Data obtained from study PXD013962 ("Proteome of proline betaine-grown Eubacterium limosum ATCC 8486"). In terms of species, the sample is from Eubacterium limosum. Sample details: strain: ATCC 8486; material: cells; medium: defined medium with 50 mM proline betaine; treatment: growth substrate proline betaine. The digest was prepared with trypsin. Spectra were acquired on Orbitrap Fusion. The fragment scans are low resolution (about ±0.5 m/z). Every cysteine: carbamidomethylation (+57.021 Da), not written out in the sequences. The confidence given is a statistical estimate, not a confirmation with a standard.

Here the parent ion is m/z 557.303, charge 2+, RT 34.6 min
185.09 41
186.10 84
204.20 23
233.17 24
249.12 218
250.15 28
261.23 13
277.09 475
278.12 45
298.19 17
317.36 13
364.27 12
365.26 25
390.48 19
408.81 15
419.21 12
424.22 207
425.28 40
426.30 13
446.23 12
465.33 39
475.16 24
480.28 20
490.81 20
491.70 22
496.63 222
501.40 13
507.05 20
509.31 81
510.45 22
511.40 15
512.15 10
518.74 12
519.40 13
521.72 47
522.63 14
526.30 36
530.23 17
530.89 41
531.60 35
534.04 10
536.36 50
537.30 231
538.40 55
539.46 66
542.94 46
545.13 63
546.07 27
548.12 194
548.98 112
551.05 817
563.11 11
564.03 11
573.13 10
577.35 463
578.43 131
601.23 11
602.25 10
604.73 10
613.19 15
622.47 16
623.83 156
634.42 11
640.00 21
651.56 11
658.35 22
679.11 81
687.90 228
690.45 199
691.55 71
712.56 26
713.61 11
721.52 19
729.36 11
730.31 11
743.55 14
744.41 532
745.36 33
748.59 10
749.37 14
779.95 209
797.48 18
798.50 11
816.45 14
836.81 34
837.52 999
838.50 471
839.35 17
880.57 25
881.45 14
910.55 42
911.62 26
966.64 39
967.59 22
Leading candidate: FEFLPYLGK - 0.99
Mods: none
Molecular formula: C57H80N10O13
Calculated mass: 1112.5906 Da
Intensity explained: 52%
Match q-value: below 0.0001
Precursor neutral mass: 1112.591 Da
Order taken from the database: Y6-L7, G8-K9
Assigned peaks:
186.10	y2-H2O
204.20	y2
249.12	a2
277.09	b2
424.22	b3
425.28	b3 13C
480.28	y4
509.31	a4
537.30	b4
538.40	b4 13C
548.12	precursor-H2O++
577.35	y5
578.43	y5 13C
690.45	y6
691.55	y6 13C
837.52	y7
838.50	y7 13C
910.55	b7
911.62	b7 13C
966.64	y8